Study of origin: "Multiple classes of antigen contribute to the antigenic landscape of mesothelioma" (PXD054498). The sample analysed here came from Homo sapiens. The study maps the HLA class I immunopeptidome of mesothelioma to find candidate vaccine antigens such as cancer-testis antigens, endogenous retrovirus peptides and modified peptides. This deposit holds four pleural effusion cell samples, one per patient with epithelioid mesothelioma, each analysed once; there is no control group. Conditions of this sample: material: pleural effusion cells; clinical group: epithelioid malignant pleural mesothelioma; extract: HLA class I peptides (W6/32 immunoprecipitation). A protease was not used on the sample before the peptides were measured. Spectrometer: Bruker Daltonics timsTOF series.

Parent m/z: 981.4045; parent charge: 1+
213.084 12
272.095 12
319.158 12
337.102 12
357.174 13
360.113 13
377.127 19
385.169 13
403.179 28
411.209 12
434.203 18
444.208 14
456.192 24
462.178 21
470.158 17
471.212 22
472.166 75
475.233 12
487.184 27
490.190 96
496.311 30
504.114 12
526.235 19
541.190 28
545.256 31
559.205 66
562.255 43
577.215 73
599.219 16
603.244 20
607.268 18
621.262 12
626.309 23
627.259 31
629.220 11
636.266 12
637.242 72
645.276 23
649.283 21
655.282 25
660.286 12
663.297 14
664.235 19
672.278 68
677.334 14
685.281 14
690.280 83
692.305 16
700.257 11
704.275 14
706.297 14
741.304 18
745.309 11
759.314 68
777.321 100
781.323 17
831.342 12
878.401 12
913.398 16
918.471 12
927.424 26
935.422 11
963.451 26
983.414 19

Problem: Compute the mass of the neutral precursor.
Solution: The expression (m/z − 1.00728) × 1 evaluates to 980.397 Da.

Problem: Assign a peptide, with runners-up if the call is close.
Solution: AESSDSLSW, 99%

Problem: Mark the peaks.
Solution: 607.27 = y5 | 781.32 = y7 | 490.19 = b5 | 577.22 = b6 | 690.28 = b7 | 777.32 = b8 | 472.17 = b5-H2O | 559.21 = b6-H2O | 672.28 = b7-H2O | 759.31 = b8-H2O | 462.18 = a5 | 377.13 = internal SSDS | 403.18 = internal SDSL

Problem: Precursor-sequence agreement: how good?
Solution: The mass error is -11.7 ppm, as the calculated m/z is 981.4160.

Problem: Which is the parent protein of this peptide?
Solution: Inositol-trisphosphate 3-kinase B (ITPKB, P27987), residues 403 to 411.